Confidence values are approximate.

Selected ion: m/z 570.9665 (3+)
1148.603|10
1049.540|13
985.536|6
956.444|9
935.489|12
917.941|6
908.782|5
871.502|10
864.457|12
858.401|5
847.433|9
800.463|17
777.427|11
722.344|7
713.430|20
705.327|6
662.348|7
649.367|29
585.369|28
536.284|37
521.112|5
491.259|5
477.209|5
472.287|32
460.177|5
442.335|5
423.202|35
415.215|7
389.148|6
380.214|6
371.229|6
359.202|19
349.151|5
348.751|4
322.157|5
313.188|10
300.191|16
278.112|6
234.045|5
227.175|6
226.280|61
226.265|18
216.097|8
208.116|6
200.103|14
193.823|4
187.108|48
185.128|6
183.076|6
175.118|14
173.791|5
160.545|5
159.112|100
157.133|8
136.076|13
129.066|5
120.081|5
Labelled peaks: 175.118 -> y1; 322.157 -> y2; 423.202 -> y3; 536.284 -> y4; 649.367 -> y5; 777.427 -> y6; 864.457 -> y7; 935.489 -> y8; 1049.540 -> y9; 187.108 -> b2; 300.191 -> b3; 371.229 -> b4; 662.348 -> b6; 847.433 -> b8; 359.202 -> y3-CH4SO; 472.287 -> y4-CH4SO; 585.369 -> y5-CH4SO; 713.430 -> y6-CH4SO; 380.214 -> y6-H2O 2+; 800.463 -> y7-CH4SO; 871.502 -> y8-CH4SO; 985.536 -> y9-CH4SO; 1148.603 -> y10-CH4SO; 159.112 -> a2; 157.133 -> internal-IA-CO; 185.128 -> internal-IA; 200.103 -> internal-AQ; 216.097 -> internal-SQ; 227.175 -> internal-LI; 278.112 -> internal-YN; 313.188 -> internal-IAQ; 349.151 -> internal-YNA; 477.209 -> internal-AQYN; 136.076 -> Imm-Y
What it could be: {"SVIAQYNASQLITM[Oxidation]R": 0.99}
PTMs: oxidation on M14
Chemical formula: C73H123N21O24S
Calculated monoisotopic mass: 1709.8771 Da
Mass error: +0.4 ppm
Matched intensity: 75%
Bonds covered: 12 of 14
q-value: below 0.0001
Source protein: Prohibitin (CHLRE_02g088000v5, A8I8V6)
Species: Chlamydomonas reinhardtii
Observed mass: 1709.878 Da

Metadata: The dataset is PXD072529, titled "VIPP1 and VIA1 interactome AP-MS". The study's record names Synechocystis sp. PCC 6803 and Chlamydomonas reinhardtii. Conditions of this sample: extract: co-immunoprecipitation eluate, in-gel trypsin digest. Proteolysis was carried out with trypsin. The fragmentation method was HCD.